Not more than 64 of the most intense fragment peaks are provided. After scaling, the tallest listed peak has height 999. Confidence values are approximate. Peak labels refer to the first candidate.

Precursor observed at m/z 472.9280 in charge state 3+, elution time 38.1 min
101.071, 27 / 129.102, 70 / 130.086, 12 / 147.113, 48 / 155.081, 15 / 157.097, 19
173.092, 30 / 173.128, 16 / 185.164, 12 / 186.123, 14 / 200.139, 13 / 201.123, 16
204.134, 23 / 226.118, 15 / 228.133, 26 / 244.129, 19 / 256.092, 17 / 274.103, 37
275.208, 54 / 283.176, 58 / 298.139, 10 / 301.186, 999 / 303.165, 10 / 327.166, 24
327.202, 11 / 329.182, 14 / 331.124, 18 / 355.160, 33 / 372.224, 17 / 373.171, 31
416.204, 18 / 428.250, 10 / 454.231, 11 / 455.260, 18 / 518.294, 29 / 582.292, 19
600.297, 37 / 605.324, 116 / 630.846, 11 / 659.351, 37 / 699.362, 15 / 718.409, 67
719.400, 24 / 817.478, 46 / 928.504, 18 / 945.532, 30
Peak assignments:
* 147.113 = y1 +K
* 275.208 = y2 +K
* 518.294 = y5 +GAD
* 605.324 = y6 +S
* 303.165 = y6++
* 718.409 = y7 +I
* 817.478 = y8 +V
* 945.532 = y9 +Q
* 630.846 = y12++ +DTV
* 659.351 = y13++ +G
* 157.097 = b2 +VG
* 373.171 = b4 +DT
* 600.297 = b6 +VQ
* 699.362 = b7 +V
* 130.086 = y1-NH3
* 372.224 = y3-H2O
* 928.504 = y9-NH3
* 355.160 = b4-H2O
* 454.231 = b5-H2O
* 582.292 = b6-H2O
* 129.102 = a2
* 244.129 = a3
* 256.092 = int(GDT-H2O)
* 274.103 = int(GDT)
* 327.202 = int(VQV)
* 329.182 = int(TVQ)
* 331.124 = int(SGAD)
* 428.250 = int(TVQV)
* 101.071 = immonium Q
Leading candidate: VGDTVQVISGADKK
Chance of being right: 99%
Modifications: none | Molecular formula: C60H105N17O22 | Backbone bonds with an ion: 10 of 13 | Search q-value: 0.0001 | Stretches of unproven order: D3-T4, G10-D12

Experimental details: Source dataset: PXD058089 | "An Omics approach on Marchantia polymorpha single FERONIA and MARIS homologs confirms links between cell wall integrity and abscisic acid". The biological source of the sample is Marchantia polymorpha. The proteins were cleaved with trypsin. Note that the data were acquired on Q Exactive Plus with HCD fragmentation.